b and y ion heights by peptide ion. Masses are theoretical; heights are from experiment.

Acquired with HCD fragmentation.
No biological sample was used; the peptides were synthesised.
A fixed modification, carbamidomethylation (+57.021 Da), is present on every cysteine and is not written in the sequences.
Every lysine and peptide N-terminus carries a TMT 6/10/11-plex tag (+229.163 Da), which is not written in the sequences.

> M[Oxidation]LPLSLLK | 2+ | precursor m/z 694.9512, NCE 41
376.276(79) (y1+); 377.206(59) (b1+); 450.310(2) (y6++); 489.360(47) (y2+); 490.290(15) (b2+); 506.852(1) (y7++); 587.342(2) (b3+); 602.444(28) (y3+); 689.476(47) (y4+); 700.427(3) (b4+)
787.459(5) (b5+); 802.560(14) (y5+); 899.613(100) (y6+); 1012.697(18) (y7+)

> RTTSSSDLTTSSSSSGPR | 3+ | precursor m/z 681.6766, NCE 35
175.119(6) (y1+); 193.639(2) (b1++); 272.172(2) (y2+); 416.225(2) (y4+); 425.235(4) (b6++); 482.749(100) (b7++); 503.257(4) (y5+); 539.291(16) (b8++); 589.814(9) (b9++); 590.289(13) (y6+)
640.338(4) (b10++); 677.321(16) (y7+); 683.854(2) (b11++); 764.353(27) (y8+); 865.401(31) (y9+); 964.490(15) (b7+); 966.449(24) (y10+); 1077.574(4) (b8+); 1079.533(11) (y11+)

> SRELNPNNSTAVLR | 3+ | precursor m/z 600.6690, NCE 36
175.119(92) (y1+); 237.155(8) (b2++); 288.203(10) (y2+); 301.677(17) (b3++); 317.202(3) (b1+); 358.219(6) (b4++); 387.271(9) (y3+); 415.240(50) (b5++); 458.309(21) (y4+); 463.766(17) (b6++)
473.303(1) (b2+); 486.267(29) (y9++); 520.788(38) (b7++); 543.289(2) (y10++); 559.356(31) (y5+); 577.809(37) (b8++); 602.346(5) (b3+); 621.325(23) (b9++); 646.388(39) (y6+); 671.849(45) (b10++)
707.368(100) (b11++); 715.430(9) (b4+); 742.402(7) (y13++); 756.902(53) (b12++); 760.431(52) (y7+); 813.444(43) (b13++); 829.473(38) (b5+); 874.474(32) (y8+); 971.527(64) (y9+); 1040.569(5) (b7+)
1085.570(8) (y10+); 1154.612(2) (b8+); 1198.654(7) (y11+); 1241.644(1) (b9+); 1327.696(3) (y12+); 1413.728(3) (b11+); 1512.797(2) (b12+)

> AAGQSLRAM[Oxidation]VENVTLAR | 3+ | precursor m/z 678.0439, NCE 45
175.119(100) (y1+); 246.156(13) (y2+); 301.207(33) (b1+); 359.240(12) (y3+); 372.244(24) (b2+); 429.266(27) (b3+); 457.274(16) (b7++); 460.288(13) (y4+); 492.793(5) (b8++); 557.324(63) (b4+)
559.356(9) (y5+); 566.311(5) (b9++); 615.845(3) (b10++); 638.346(1) (y11++); 644.357(51) (b5+); 673.399(25) (y6+); 680.366(6) (b11++); 737.388(7) (b12++); 738.404(4) (y13++); 757.441(19) (b6+)
802.442(21) (y7+); 901.510(23) (y8+)

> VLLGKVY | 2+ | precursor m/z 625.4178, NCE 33
329.239(89) (b1+); 442.323(51) (b2+); 485.347(52) (b5++); 534.881(100) (b6++); 555.407(43) (b3+); 612.428(9) (b4+); 638.407(10) (y3+); 695.429(54) (y4+); 808.513(41) (y5+); 921.597(60) (y6+)

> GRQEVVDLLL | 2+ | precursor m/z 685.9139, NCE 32
245.186(6) (y2+); 400.235(2) (b5++); 449.769(5) (b6++); 507.283(100) (b7++); 563.825(55) (b8++); 620.367(49) (b9++); 898.531(1) (b6+); 1013.558(5) (b7+); 1126.642(5) (b8+)

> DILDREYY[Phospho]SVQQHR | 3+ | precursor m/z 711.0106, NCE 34
175.119(100) (y1+); 312.178(26) (y2+); 345.197(32) (b1+); 377.701(3) (y6++); 421.750(44) (b5++); 440.236(18) (y3+); 458.281(15) (b2+); 486.272(30) (b6++); 499.216(3) (y7++); 567.803(12) (b7++)
568.295(25) (y4+); 571.365(16) (b3+); 580.748(3) (y8++); 645.269(3) (y9++); 667.363(9) (y5+); 686.392(63) (b4+); 689.318(11) (b8++); 723.320(89) (y10++); 732.834(14) (b9++); 754.395(18) (y6+)
780.833(4) (y11++); 782.368(7) (b10++); 837.375(8) (y12++); 846.398(26) (b11++); 893.917(18) (y13++); 910.427(20) (b12++); 978.956(17) (b13++); 997.425(6) (y7+); 1160.488(10) (y8+)